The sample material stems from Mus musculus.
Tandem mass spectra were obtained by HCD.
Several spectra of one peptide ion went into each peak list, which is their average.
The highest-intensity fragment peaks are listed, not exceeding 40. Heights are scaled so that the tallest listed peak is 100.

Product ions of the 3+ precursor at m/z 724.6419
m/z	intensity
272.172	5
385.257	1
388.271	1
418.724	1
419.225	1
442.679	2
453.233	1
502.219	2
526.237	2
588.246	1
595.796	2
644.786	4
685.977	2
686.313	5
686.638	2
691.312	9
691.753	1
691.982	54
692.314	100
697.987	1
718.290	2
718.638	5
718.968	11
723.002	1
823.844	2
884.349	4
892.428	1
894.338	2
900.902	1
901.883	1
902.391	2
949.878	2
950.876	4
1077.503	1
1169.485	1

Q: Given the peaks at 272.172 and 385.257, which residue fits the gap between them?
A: Spacing 113.085 -> leucine or isoleucine (L/I), residue mass 113.084.

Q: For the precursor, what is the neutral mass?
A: With 1.00728 as the proton mass, (m/z − 1.00728) × 3 = 2170.904 Da.

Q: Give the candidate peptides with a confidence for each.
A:
1. (itraq4)-EHDNEDLGDS(ph)AENHLPR - 99%

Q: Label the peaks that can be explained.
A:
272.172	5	y2
385.257	1	y3
388.271	1	?
418.724	1	y7^2
419.225	1	y7^2 iso1
442.679	2	b6^2
453.233	1	y8-H3PO4^2
502.219	2	y8^2
526.237	2	b3
588.246	1	y10^2
595.796	2	y11-H3PO4^2
644.786	4	y11^2
685.977	2	?
686.313	5	?
686.638	2	?
691.312	9	?
691.753	1	?
691.982	54	parent-H3PO4^3
692.314	100	parent-H3PO4^3 iso1
697.987	1	?
718.290	2	?
718.638	5	parent-H2O^3
718.968	11	parent-NH3^3
723.002	1	?
823.844	2	y14^2
884.349	4	b6
892.428	1	?
894.338	2	b14^2
900.902	1	y16-H3PO4^2
901.883	1	b15-H3PO4^2
902.391	2	b15-H3PO4^2 iso1
949.878	2	y16^2
950.876	4	b15^2
1077.503	1	y10-H3PO4
1169.485	1	b9

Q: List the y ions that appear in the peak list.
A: y2, y3, y7, y8, y10, y11, y14 and y16.

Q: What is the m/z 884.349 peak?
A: That's b6 at m/z 884.349, in other words the first 6 residues (EHDNED), charge 1+.

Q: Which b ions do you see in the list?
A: b3, b6, b9, b14 and b15.